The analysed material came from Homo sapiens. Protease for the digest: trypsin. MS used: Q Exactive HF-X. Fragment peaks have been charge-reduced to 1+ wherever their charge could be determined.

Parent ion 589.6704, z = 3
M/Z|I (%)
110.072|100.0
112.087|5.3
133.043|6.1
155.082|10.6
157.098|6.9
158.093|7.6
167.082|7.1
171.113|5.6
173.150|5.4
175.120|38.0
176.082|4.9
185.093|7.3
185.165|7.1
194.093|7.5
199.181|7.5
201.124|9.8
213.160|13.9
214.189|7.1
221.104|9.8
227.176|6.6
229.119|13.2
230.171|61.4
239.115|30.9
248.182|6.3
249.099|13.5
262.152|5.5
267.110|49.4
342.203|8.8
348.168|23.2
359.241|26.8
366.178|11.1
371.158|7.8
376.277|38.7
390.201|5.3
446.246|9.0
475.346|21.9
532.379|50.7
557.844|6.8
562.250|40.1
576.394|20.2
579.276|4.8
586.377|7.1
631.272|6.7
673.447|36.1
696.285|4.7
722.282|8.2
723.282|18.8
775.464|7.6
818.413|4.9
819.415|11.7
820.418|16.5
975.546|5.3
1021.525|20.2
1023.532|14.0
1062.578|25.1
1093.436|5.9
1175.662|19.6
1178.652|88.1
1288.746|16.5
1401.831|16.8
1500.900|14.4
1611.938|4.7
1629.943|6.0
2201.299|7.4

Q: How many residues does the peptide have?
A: 13 amino acid residues.

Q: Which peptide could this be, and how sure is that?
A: HEVLLISAEQDK[TMT6plex]R
Confidence: 0.99

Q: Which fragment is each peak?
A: 175.12 -> y1 | 532.38 -> y2 | 775.46 -> y4 | 975.55 -> y6 | 1062.58 -> y7 | 1175.66 -> y8 | 1288.75 -> y9 | 1401.83 -> y10 | 1500.90 -> y11 | 1629.94 -> y12 | 267.11 -> b2 | 366.18 -> b3 | 158.09 -> y1-NH3 | 1611.94 -> y12-H2O | 249.10 -> b2-H2O | 348.17 -> b3-H2O | 239.12 -> a2 | 185.17 -> internal-VL-CO | 199.18 -> internal-LL-CO | 201.12 -> internal-IS | 213.16 -> internal-VL | 227.18 -> internal-LL | 229.12 -> internal-EV | 342.20 -> internal-EVL | 110.07 -> imm. H | 112.09 -> imm. R-NH3 | 230.17 -> cleaved tag